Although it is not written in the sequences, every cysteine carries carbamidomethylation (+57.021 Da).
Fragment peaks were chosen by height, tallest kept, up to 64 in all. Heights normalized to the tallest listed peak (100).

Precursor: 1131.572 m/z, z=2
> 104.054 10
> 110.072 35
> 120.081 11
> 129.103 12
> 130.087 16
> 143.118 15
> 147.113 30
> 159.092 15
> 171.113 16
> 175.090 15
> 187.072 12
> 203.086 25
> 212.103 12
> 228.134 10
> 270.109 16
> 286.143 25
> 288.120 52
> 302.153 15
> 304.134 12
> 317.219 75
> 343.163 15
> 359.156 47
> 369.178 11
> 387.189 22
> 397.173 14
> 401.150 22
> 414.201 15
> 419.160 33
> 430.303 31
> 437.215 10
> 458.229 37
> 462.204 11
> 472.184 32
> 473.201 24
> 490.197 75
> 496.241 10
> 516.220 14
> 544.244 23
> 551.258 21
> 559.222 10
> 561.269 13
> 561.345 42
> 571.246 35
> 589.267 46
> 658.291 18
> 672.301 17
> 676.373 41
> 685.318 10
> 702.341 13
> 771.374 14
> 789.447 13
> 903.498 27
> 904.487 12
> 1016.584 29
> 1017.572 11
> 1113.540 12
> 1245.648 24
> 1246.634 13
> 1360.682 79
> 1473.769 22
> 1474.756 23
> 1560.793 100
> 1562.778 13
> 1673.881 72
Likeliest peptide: MATDAVLSLDNDLNLDMIGIK - 99%
Mods: none; Monoisotopic mass: 2261.1283 Da; Backbone bonds with an ion: 17 of 20; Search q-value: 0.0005; From protein: T-complex protein 1 subunit eta (Tb09.211.2570, Q38DP9); Precursor neutral mass: 2261.129 Da; Stretches of unproven order: M1-A2, N11-D12, G19-I20
Peaks accounted for:
y1	147.113
y3	317.219
y4	430.303
y5	561.345
y6	676.373
y7	789.447
y8	903.498
y9	1016.584
y11	1245.648
y12	1360.682
y13	1473.769
y14	1560.793
y15	1673.881
b2	203.086
b3	304.134
b4	419.160
b5	490.197
b6	589.267
y1-H2O	129.103
y1-NH3	130.087
b4-H2O	401.150
b5-H2O	472.184
b8-H2O	771.374
a2	175.090
a5	462.204
a6	561.269
int. AV-CO	143.118
int. AV	171.113
int. DA	187.072
int. LN	228.134
int. ATD-H2O	270.109
int. ATD	288.120
int. MIG	302.153
int. LDN	343.163
int. ATDA	359.156
int. TDAV	387.189
M immonium	104.054

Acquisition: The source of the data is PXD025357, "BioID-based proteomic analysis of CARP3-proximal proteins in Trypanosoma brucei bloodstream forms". Sample species: Trypanosoma brucei. Digested with trypsin. The mass spectrometer used for acquisition was Q Exactive. Processing: isotope clusters collapsed and converted to charge 1; other peaks left as measured.